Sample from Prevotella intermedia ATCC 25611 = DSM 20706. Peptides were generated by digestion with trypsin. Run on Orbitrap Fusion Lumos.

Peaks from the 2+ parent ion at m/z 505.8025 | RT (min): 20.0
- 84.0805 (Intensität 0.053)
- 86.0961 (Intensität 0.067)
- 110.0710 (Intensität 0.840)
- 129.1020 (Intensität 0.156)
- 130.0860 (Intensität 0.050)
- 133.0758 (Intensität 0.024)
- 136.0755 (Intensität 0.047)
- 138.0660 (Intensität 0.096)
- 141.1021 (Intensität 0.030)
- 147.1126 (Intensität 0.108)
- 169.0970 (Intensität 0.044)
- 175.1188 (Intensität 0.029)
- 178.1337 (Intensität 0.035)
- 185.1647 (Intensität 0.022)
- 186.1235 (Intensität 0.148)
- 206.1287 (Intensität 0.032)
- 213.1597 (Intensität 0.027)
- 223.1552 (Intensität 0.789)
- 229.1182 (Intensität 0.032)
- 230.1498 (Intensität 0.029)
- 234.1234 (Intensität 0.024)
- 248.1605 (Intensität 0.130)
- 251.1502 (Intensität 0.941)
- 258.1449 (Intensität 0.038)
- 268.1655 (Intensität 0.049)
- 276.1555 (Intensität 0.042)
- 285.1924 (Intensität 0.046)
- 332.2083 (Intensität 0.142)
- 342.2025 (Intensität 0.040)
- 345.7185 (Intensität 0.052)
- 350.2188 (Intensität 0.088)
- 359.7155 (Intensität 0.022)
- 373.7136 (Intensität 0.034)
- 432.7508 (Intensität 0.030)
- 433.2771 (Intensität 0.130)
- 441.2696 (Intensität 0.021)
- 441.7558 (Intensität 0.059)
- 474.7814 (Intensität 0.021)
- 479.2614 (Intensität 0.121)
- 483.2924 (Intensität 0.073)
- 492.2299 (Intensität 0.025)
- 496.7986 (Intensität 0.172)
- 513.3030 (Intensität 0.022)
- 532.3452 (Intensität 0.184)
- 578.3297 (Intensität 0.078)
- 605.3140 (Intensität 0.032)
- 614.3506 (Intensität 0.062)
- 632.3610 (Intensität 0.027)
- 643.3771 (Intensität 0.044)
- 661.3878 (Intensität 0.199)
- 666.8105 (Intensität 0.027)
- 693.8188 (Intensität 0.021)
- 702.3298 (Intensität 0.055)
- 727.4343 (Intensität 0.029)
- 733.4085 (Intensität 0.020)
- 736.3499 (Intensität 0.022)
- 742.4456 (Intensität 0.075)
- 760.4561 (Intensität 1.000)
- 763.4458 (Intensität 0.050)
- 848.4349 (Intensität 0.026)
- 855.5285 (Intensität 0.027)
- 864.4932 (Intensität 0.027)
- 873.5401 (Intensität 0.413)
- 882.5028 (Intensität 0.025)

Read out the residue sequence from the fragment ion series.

Precursor record: m/z 505.8025 | charge 2+ | neutral mass 1009.590 Da.

y ladder, read from the C-terminal end, beginning with water plus a proton (19.018):
y1 147.1126: +128.0948 = K
y2 248.1605: +101.0479 = T
y3 433.2771: +185.1166 = K(+57.02)
y4 532.3452: +99.0681 = V
y5 661.3878: +129.0426 = E
y6 760.4561: +99.0683 = V
y7 873.5401: +113.0840 = L/I
Mass difference, last y ion to MH+: 137.06 = H

From the N-terminus, the b series, with one proton (1.007) as its origin:
b2 251.1502: +250.1429 = a gap (could be H + L/I, in either order)
b3 350.2188: +99.0686 = V
b4 479.2614: +129.0426 = E
b5 578.3297: +99.0683 = V
b6 763.4458: +185.1161 = K(+57.02)
b7 864.4932: +101.0474 = T
End of the b ladder to MH+ - H2O: 128.09 = K

With a calculated mass of 1009.592 Da, HLVEVK[Carbamidomethyl]TK is the matched peptide. The steps do not tell L from I, so the letters chosen there are not shown by the ladders.

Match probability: 0.90
Assignments:
147.11 → y1
248.16 → y2
433.28 → y3
532.35 → y4
661.39 → y5
760.46 → y6
873.54 → y7
251.15 → b2
350.22 → b3
479.26 → b4
578.33 → b5
763.45 → b6
864.49 → b7
432.75 → b7++
129.10 → y1-H2O
130.09 → y1-NH3
230.15 → y2-H2O
643.38 → y5-H2O
742.45 → y6-H2O
855.53 → y7-H2O
332.21 → b3-H2O
373.71 → b6-NH3++
223.16 → a2
496.80 → precursor-H2O++
185.16 → LV-CO internal
213.16 → LV internal
229.12 → VE internal
285.19 → VK[Carbamidomethyl] internal
342.20 → LVE internal
441.27 → LVEV internal
513.30 → VEVK[Carbamidomethyl] internal
84.08 → immonium K-NH3
86.10 → immonium L/I
110.07 → immonium H